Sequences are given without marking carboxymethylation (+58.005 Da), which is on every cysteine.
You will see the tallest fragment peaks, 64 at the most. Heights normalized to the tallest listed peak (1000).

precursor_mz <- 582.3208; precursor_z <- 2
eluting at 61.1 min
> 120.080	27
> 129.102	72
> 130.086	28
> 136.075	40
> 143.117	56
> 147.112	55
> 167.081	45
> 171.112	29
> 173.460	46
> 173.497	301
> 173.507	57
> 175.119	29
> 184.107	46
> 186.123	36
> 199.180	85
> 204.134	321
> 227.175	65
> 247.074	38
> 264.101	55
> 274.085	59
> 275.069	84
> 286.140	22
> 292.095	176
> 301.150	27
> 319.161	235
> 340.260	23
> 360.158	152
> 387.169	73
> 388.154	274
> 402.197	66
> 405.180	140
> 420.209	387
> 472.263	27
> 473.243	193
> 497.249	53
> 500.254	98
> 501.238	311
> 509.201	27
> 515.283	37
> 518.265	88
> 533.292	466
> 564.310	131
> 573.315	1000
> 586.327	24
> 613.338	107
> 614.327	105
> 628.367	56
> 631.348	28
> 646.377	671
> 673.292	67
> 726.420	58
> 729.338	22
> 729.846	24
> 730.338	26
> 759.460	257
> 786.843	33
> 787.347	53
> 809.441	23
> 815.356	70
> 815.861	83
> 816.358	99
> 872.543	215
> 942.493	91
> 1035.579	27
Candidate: QM[+31.9898]LIIITDGK
Assignment confidence: very likely, 90%
Mods: dioxidation on M2 | Elemental formula: C50H90N12O17S | Theoretical neutral mass: 1162.6268 Da | Matched intensity: 76% | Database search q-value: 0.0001 | Precursor neutral mass: 1162.627 Da
Explained peaks: y1-H2O 129.10, y1-NH3 130.09, y1 147.11, y2-H2O 186.12, int(LI-CO) 199.18, y2 204.13, int(LI) 227.18, a2 264.10, b2-H2O 274.09, b2-NH3 275.07, b2 292.10, y3-H2O 301.15, y3 319.16, int(LII) 340.26, b3-H2O 387.17, b3-NH3 388.15, y4-H2O 402.20, b3 405.18, y4 420.21, b4-H2O 500.25, b4-NH3 501.24, y5-H2O 515.28, b4 518.27, y5 533.29, p-H2O++ 573.32, b5-H2O 613.34, b5-NH3 614.33, y6-H2O 628.37, b5 631.35, y6 646.38, b6-H2O 726.42, y7 759.46, y8 872.54, b8-H2O 942.49, y9 1035.58

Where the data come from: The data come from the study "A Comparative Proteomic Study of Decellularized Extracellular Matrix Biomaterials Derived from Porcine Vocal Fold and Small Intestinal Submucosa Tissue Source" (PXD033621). Sample organism: Sus scrofa. The sample: material: small intestinal submucosa; treatment: decellularized (commercial). The peptides result from digestion with trypsin. Source instrument: Orbitrap Fusion.